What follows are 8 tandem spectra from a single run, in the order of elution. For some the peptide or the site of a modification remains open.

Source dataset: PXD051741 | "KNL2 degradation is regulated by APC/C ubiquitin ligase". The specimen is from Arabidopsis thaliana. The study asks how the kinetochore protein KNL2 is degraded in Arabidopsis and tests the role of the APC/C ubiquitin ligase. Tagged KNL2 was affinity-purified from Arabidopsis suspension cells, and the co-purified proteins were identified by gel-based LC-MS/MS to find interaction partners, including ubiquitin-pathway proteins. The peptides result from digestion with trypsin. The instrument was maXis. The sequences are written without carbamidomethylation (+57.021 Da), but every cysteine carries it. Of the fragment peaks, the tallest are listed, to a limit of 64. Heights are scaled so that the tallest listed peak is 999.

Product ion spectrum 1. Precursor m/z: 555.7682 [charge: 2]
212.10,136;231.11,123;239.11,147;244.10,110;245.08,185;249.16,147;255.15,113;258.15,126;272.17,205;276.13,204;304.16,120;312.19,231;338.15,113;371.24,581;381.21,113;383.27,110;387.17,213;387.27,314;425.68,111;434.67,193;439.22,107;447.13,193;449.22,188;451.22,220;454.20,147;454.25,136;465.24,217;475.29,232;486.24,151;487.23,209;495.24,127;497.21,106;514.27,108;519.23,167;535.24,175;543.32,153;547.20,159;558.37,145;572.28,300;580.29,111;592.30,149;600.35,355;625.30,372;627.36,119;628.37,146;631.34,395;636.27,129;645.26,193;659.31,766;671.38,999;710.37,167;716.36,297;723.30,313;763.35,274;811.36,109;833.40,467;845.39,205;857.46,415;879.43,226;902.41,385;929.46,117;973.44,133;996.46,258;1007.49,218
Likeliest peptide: no peptide assigned

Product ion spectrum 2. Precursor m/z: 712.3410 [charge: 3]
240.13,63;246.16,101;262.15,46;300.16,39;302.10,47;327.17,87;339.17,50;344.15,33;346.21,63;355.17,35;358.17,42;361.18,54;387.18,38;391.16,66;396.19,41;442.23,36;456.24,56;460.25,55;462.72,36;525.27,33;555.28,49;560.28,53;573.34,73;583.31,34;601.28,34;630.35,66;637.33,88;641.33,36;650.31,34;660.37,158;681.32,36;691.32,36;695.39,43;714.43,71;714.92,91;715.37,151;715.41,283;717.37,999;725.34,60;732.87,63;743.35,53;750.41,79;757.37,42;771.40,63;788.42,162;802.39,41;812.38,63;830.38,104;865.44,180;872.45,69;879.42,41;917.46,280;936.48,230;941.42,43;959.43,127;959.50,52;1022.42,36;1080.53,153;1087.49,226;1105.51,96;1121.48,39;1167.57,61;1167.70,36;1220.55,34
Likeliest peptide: no confident match
Part of the spectrum fits: VSASYEQSLVDAR [z=2] - y2 246.16, y3 361.18, y4 460.25, y5 573.34, y6 660.37, y7 788.42, y8 917.46, y9 1080.53, y10 1167.57

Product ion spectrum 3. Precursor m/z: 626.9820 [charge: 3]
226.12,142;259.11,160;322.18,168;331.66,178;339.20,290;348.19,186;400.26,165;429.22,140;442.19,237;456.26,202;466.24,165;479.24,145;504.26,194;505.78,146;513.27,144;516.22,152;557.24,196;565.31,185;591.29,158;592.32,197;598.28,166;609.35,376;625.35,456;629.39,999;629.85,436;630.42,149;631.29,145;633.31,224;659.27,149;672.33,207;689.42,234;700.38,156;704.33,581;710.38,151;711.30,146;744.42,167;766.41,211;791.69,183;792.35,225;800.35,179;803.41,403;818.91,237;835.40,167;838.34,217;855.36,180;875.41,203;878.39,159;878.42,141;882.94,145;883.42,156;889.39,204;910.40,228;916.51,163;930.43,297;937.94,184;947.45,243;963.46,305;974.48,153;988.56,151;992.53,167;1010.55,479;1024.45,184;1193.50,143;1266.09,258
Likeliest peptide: LADRDTYQIAVEDLEK
Est. probability: 0.65
Close rivals: something else - 0.35
Annotation:
504.26 y4
633.31 y5
803.41 y7
916.51 y8
456.26 b4
672.33 b6
835.40 b7
963.46 b8

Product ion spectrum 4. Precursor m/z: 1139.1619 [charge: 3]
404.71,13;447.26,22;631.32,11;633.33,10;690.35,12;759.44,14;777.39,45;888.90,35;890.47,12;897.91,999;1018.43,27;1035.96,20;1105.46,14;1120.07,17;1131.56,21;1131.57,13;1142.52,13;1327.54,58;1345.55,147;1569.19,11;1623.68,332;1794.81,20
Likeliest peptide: not identified

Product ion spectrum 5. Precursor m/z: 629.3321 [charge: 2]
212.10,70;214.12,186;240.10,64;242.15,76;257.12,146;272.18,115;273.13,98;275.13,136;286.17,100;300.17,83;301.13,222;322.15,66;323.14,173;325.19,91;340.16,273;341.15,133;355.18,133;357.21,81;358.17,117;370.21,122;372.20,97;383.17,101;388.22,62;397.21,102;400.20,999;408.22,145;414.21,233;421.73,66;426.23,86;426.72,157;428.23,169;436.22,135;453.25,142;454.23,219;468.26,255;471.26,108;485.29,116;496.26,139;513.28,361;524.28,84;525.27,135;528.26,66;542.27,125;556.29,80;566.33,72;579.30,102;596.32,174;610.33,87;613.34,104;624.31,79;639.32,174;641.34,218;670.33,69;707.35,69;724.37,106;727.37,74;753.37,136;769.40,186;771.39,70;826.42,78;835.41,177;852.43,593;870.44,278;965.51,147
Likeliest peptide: no confident match

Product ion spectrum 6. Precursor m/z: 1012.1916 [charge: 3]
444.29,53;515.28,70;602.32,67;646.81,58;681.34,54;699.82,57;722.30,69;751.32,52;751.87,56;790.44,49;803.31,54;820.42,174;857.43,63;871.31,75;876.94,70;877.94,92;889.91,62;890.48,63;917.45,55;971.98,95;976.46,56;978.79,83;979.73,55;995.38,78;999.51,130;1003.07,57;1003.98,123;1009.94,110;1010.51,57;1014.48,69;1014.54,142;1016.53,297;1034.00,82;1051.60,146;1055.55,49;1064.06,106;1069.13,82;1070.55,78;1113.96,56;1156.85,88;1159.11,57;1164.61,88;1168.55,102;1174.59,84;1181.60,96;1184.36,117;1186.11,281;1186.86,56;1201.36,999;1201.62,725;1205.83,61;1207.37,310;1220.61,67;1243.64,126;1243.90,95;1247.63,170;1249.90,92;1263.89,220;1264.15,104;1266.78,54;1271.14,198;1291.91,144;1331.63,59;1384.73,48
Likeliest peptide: no confident match

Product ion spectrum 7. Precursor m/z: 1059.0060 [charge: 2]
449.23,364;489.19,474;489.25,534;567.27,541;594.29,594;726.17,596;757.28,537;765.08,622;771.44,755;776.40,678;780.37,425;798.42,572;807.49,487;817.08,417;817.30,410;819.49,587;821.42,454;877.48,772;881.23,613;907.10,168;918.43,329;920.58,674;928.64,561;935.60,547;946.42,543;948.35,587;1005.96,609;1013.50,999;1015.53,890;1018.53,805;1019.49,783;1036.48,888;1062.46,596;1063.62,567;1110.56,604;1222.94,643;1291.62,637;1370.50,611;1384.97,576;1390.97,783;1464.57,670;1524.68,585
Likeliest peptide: unknown

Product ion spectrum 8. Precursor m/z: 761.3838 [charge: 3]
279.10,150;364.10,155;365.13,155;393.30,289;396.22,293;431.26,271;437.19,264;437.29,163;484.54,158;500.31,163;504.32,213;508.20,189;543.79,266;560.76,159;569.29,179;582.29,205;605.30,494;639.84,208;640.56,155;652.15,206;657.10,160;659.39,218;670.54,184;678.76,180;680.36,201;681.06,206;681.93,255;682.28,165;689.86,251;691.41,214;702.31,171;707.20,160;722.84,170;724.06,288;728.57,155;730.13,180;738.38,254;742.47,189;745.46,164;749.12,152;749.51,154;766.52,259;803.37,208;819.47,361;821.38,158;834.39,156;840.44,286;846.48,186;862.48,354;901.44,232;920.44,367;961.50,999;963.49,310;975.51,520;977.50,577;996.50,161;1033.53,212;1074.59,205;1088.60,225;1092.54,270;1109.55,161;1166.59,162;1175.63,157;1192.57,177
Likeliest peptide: unidentified